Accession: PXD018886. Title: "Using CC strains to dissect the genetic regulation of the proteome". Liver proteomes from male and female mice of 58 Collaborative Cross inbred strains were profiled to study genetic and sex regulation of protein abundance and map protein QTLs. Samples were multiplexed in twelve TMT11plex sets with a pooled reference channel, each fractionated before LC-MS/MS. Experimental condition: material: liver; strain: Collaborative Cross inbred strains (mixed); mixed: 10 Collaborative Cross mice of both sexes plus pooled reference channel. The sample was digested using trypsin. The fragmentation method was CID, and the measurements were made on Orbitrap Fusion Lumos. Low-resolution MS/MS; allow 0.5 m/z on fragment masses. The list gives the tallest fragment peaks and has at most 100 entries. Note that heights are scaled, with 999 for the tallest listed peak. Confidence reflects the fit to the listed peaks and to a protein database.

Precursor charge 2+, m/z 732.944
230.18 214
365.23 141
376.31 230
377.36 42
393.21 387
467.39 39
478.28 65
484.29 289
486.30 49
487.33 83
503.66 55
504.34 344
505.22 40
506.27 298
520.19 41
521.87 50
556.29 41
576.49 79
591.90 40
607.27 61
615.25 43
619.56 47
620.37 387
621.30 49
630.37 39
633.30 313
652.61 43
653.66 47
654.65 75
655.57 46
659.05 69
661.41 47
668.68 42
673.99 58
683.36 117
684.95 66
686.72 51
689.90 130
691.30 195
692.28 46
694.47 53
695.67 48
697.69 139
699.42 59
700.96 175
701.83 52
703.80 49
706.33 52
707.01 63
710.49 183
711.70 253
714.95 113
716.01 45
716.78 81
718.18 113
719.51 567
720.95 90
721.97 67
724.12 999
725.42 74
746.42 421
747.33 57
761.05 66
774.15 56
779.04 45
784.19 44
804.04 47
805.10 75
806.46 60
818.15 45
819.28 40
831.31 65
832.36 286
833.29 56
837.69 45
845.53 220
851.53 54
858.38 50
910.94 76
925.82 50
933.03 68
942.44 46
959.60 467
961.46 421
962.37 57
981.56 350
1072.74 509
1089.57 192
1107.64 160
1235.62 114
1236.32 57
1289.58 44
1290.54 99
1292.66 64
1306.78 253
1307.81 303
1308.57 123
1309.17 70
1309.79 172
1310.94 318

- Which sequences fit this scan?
  * (+229.16)-YLNVLEQK(+229.16) (99%)

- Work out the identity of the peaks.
  365.23 a1; 376.31 y1; 377.36 y1 M+1; 393.21 b1; 478.28 a2; 486.30 y2-H2O; 487.33 y2-NH3; 504.34 y2; 505.22 y2 M+1; 506.27 b2; 620.37 b3; 621.30 b3 M+1; 633.30 y3; 719.51 b4; 724.12 prec-H2O++; 746.42 y4; 747.33 y4 M+1; 832.36 b5; 833.29 b5 M+1; 845.53 y5; 959.60 y6; 961.46 b6; 962.37 b6 M+1; 1072.74 y7; 1089.57 b7